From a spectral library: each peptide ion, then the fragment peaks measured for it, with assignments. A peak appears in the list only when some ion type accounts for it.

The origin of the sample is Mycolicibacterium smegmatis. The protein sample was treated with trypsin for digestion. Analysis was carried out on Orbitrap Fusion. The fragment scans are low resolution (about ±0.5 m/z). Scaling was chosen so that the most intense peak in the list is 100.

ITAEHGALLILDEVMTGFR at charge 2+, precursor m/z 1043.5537
120.23 / 41 = imm F
175.18 / 74 = y1
187.13 / 71 = a2
197.17 / 31 = b2-H2O
215.22 / 59 = b2
524.30 / 93 = a5
552.29 / 50 = b5
662.36 / 85 = b7-H2O
680.28 / 65 = b7
710.37 / 47 = y6
793.54 / 68 = b8
836.55 / 75 = y15(2+)
839.45 / 94 = y7
906.45 / 36 = b9
954.53 / 50 = y8
1034.79 / 34 = precursor-H2O(2+)
1067.53 / 74 = y9
1068.64 / 38 = y9 13C
1180.55 / 100 = y10
1181.38 / 43 = y10 13C
1293.66 / 69 = y11
1294.65 / 46 = y11 13C
Confidence in the match: 0.99

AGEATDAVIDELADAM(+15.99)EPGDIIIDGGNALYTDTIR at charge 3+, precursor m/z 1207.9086
136.15 / 17 = imm Y
174.96 / 48 = y1
258.05 / 47 = b3
270.13 / 96 = y2-H2O
288.17 / 29 = y2
389.28 / 44 = y3
504.27 / 30 = y4
527.18 / 38 = b6-H2O
545.10 / 30 = b6
587.29 / 27 = y5-H2O
605.35 / 40 = y5
616.28 / 44 = b7
617.26 / 23 = b7 13C
697.32 / 31 = b8-H2O
715.26 / 74 = b8
716.22 / 27 = b8 13C
768.36 / 100 = y6
769.19 / 44 = y6 13C
800.40 / 30 = a9
810.36 / 22 = b9-H2O
828.37 / 35 = b9
881.40 / 67 = y7
882.42 / 46 = y7 13C
943.52 / 25 = b10 or y18-H2O(2+)
952.74 / 68 = y18(2+)
1066.53 / 24 = y9
1072.49 / 36 = b11
1123.60 / 38 = y10
1124.56 / 16 = y10 13C
1180.55 / 86 = y11
1181.55 / 60 = y11 13C
1185.65 / 17 = b12
1295.56 / 100 = y12
1296.56 / 65 = y12 13C
1408.67 / 38 = y13
1409.59 / 29 = y13 13C
Confidence in the match: 0.99

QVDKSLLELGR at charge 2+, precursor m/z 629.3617
175.14 / 18 = y1
200.23 / 33 = a2
210.18 / 14 = b2-H2O
228.23 / 7 = b2
232.11 / 10 = y2
325.19 / 11 = b3-H2O
343.23 / 5 = b3
345.19 / 17 = y3
453.30 / 8 = b4-H2O
458.43 / 11 = y8(2+)
474.28 / 10 = y4
515.97 / 8 = y9(2+)
541.34 / 8 = b5-NH3
587.38 / 20 = y5
588.44 / 5 = y5 13C
620.61 / 100 = precursor-H2O(2+)
621.34 / 16 = precursor-NH3(2+)
700.46 / 31 = y6
701.48 / 10 = y6 13C
769.38 / 5 = y7-H2O
787.47 / 55 = y7
788.39 / 19 = y7 13C
915.62 / 22 = y8
916.59 / 5 = y8 13C
1030.69 / 54 = y9
1031.63 / 9 = y9 13C
1083.71 / 4 = b10
Confidence in the match: 0.99

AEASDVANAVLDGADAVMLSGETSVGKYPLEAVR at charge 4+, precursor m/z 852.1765
136.14 / 11 = imm Y
173.13 / 14 = a2 or y3(2+)
175.16 / 25 = y1
201.14 / 32 = b2
244.20 / 16 = a3
256.16 / 17 = y2-H2O
345.25 / 16 = y3
359.21 / 11 = b4
456.24 / 14 = b5-H2O or y4-H2O
474.24 / 12 = b5 or y4
555.30 / 17 = b6-H2O
573.31 / 16 = b6
644.36 / 15 = b7
684.43 / 42 = y6
685.45 / 16 = y6 13C
753.59 / 46 = y14(2+)
758.39 / 28 = b8
759.32 / 16 = b8 13C
797.14 / 63 = y15(2+)
829.36 / 32 = b9
847.45 / 23 = y7
911.42 / 13 = b10-NH3
919.26 / 100 = y17(2+)
928.50 / 18 = b10
968.71 / 34 = y18(2+)
975.53 / 12 = y8
1004.31 / 18 = y19(2+)
1032.62 / 46 = y9
1033.57 / 20 = y9 13C
1061.80 / 35 = y20(2+)
1131.69 / 36 = y10
1132.50 / 11 = y10 13C
1183.42 / 15 = y23(2+)
1218.75 / 8 = y11
1239.95 / 16 = y24(2+)
Confidence in the match: 0.99

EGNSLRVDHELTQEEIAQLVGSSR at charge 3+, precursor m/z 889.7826
159.04 / 17 = a2
169.15 / 22 = b2-H2O
175.06 / 30 = y1
204.05 / 8 = y4(2+)
262.07 / 19 = y2
349.16 / 19 = y3
406.34 / 31 = y4
504.73 / 52 = b9(2+)
505.43 / 27 = y5
569.25 / 93 = b10(2+)
618.43 / 32 = y6
625.91 / 29 = b11(2+)
676.42 / 20 = b12(2+)
740.49 / 37 = b13(2+)
746.44 / 34 = y7
804.78 / 21 = b14(2+)
817.50 / 85 = y8
818.50 / 17 = y8 13C
860.67 / 33 = b15-H2O(2+)
869.83 / 100 = b15(2+)
871.41 / 36 = b8
930.64 / 35 = y9
1059.66 / 15 = y10
1137.46 / 32 = b10
1188.64 / 29 = y11
1189.64 / 14 = y11 13C
1250.58 / 14 = b11
1417.81 / 11 = y13
Confidence in the match: 0.99

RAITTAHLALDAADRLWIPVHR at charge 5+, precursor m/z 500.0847
129.12 / 6 = a1
157.15 / 25 = y1-H2O
159.06 / 50 = imm W
171.12 / 3 = b3(2+)
175.13 / 42 = y1
228.19 / 3 = b2
295.20 / 12 = y2-NH3
312.21 / 31 = y2
376.39 / 100 = b7(2+)
411.29 / 23 = y3
412.29 / 7 = y3 13C
433.06 / 40 = b8(2+)
468.53 / 43 = b9(2+)
508.33 / 92 = y4
509.40 / 31 = y4 13C
526.42 / 48 = b15(3+) or b5-NH3
564.26 / 27 = b16(3+)
582.39 / 19 = b11(2+)
586.39 / 16 = a6
614.37 / 65 = b6
615.39 / 25 = b6 13C
618.16 / 12 = b12(2+)
653.56 / 9 = b13(2+)
724.96 / 8 = y12(2+)
751.45 / 14 = b7
845.72 / 14 = b16(2+)
Confidence in the match: 0.99